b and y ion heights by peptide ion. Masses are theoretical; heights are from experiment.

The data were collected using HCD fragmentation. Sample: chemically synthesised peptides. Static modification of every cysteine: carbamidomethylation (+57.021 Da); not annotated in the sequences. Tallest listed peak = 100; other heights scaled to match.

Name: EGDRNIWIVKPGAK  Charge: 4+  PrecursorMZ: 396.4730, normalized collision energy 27
147.11 17 y1
186.62 8 y4^2
187.07 1 b2
218.15 6 y2
250.66 3 y5^2
275.17 8 y3
300.20 13 y6^2
356.74 51 y7^2
372.22 100 y4
449.78 25 y8^2
466.27 2 y12^3
485.28 5 y13^3
500.32 58 y5
572.24 6 b5
599.39 72 y6
606.33 5 b10^2
685.33 6 b6
712.47 15 y7
871.41 2 b7

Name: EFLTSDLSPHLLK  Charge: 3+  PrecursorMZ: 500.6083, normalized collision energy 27
147.11 13 y1
187.14 17 y3^2
255.67 2 y4^2
260.20 11 y2
277.12 21 b2
304.20 13 y5^2
347.72 11 y6^2
373.28 9 y3
390.20 3 b3
404.26 17 y7^2
461.77 22 y8^2
491.25 1 b4
505.29 80 y9^2
510.34 9 y4
555.81 100 y10^2
607.39 69 y5
612.35 23 y11^2
685.89 2 y12^2
693.31 3 b6
694.42 63 y6
807.51 27 y7
922.54 33 y8
1009.57 30 y9
1110.62 6 y10

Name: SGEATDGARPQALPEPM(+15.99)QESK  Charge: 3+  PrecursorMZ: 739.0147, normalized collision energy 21
145.06 13 b2
147.11 1 y1
274.10 44 b3
345.14 34 b4
368.17 4 y6^2
423.19 3 b9^2
446.19 17 b5
481.22 77 y8^2
491.25 2 y4
535.75 6 b11^2
537.76 8 y9^2
561.22 13 b6
571.27 58 b12^2
618.24 2 b7
627.81 78 b13^2
676.33 4 b14^2
685.83 17 y12^2
689.27 6 b8
735.33 20 y6
740.85 6 b15^2
763.89 15 y13^2
799.40 8 y14^2
827.91 39 y15^2
845.37 13 b9
864.38 3 y7
885.43 65 y16^2
926.93 2 b18^2
935.95 78 y17^2
961.43 100 y8
971.47 51 y18^2
1035.99 3 y19^2
1064.50 1 y20^2
1070.49 1 b11
1074.51 3 y9
1141.52 8 b12
1145.55 2 y10
1254.61 20 b13
1370.66 1 y12
1480.70 1 b15

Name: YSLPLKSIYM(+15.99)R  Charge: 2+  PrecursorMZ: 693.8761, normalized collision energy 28
175.12 5 y1
251.10 10 b2
364.19 1 b3
407.22 4 y6^2
461.24 1 b4
485.22 4 y3
512.29 75 y8^2
568.83 21 y9^2
598.30 3 y4
612.34 6 y10^2
685.33 100 y5
702.42 1 b6
789.45 1 b7
813.43 11 y6
926.51 5 y7
1023.57 33 y8

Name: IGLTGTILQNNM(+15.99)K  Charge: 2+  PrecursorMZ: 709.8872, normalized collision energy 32
147.11 7 y1
171.11 43 b2
284.20 30 b3
294.15 13 y2
385.24 22 b4
408.19 21 y3
442.27 6 b5
522.23 46 y4
543.31 10 b6
568.29 8 y10^2
624.83 1 y11^2
650.29 48 y5
656.40 7 b7
763.38 100 y6
876.46 42 y7
977.51 32 y8
1034.53 75 y9
1135.58 57 y10
1248.66 3 y11
1305.68 14 y12

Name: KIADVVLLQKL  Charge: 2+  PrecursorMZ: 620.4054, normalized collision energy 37
132.10 3 y1
242.19 22 b2
260.20 100 y2
313.22 9 b3
370.24 39 b7^2
388.26 23 y3
428.25 28 b4
501.34 28 y4
527.32 30 b5
614.42 22 y5
626.39 59 b6
713.49 15 y6
739.47 68 b7
812.56 8 y7
852.56 33 b8
927.59 9 y8
980.61 17 b9
998.62 42 y9
1111.71 8 y10

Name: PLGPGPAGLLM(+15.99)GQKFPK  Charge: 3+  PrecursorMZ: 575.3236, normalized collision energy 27
147.11 5 y1
211.14 28 b2
244.17 16 y2
268.17 14 b3
391.23 3 y3
422.24 2 b5
426.23 3 y7^2
482.77 3 y8^2
567.82 3 y10^2
647.35 6 b8
651.87 8 y12^2
680.38 8 y13^2
704.41 7 y6
728.90 27 y14^2
740.90 6 b15^2
757.41 100 y15^2
760.44 8 b9
813.96 19 y16^2
851.44 7 y7
964.53 3 y8
1205.63 1 b13
1205.67 1 y11

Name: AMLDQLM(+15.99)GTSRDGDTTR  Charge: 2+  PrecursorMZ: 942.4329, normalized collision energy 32
175.12 26 y1
203.08 7 b2
276.17 5 y2
377.21 99 y3
533.25 5 y10^2
549.26 100 y5
664.29 16 y6
727.34 65 y13^2
784.85 4 y14^2
1335.60 21 b12
1507.65 15 b14

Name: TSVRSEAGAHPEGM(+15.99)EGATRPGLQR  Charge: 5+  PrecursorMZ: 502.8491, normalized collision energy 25
175.12 1 y1
189.09 46 b2
222.63 2 b4^2
285.67 1 y5^2
300.18 1 y8^3
303.18 1 y2
319.19 1 y9^3
330.67 8 b6^2
362.20 1 y10^3
363.72 2 y6^2
366.19 5 b7^2
394.70 1 b8^2
408.20 5 b12^3
411.21 3 y11^3
414.25 24 y7^2
427.21 6 b13^3
430.22 2 b9^2
430.22 2 y12^3
444.26 2 b4
449.76 43 y8^2
476.22 15 b14^3
478.28 100 y9^2
498.75 20 b10^2
505.58 76 y14^3
519.23 13 b15^3
531.29 1 b5
538.24 4 b16^3
542.80 62 y10^2
551.27 5 y15^3
570.34 5 y5
574.95 1 y16^3
593.96 27 y17^3
611.79 3 b12^2
616.31 2 y11^2
617.64 31 y18^3
640.30 40 b13^2
644.82 10 y12^2
660.33 5 b6
689.66 4 y20^3
709.35 3 y13^2
713.82 25 b14^2
757.87 20 y14^2
778.34 3 b15^2
806.85 2 b16^2
859.43 8 b9
996.49 1 b10

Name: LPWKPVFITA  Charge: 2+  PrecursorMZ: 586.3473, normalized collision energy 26
191.10 100 y2
211.14 13 b2
304.19 8 y3
361.22 1 b6^2
397.22 5 b3
434.76 29 b7^2
451.26 2 y4
481.28 1 y8^2
491.30 24 b8^2
525.32 9 b4
529.81 73 y9^2
541.82 29 b9^2
647.38 8 y6
721.44 11 b6
775.47 6 y7
868.51 59 b7
961.55 21 y8
981.59 83 b8
1058.60 7 y9
1082.64 2 b9

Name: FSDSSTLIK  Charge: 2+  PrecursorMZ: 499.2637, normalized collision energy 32
147.11 13 y1
235.11 23 b2
260.20 19 y2
350.13 2 b3
373.28 10 y3
437.17 1 b4
474.33 7 y4
561.36 11 y5
625.25 1 b6
648.39 33 y6
763.42 79 y7
850.45 100 y8

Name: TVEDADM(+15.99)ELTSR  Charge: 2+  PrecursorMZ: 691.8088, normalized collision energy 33
175.12 15 y1
201.12 100 b2
262.15 22 y2
330.17 9 b3
363.20 48 y3
376.68 1 y6^2
434.20 3 y7^2
445.19 6 b4
469.72 1 y8^2
476.28 30 y4
527.23 2 y9^2
591.75 4 y10^2
605.33 25 y5
631.26 1 b6
752.36 27 y6
867.39 30 y7
938.42 30 y8
1053.45 43 y9
1182.49 80 y10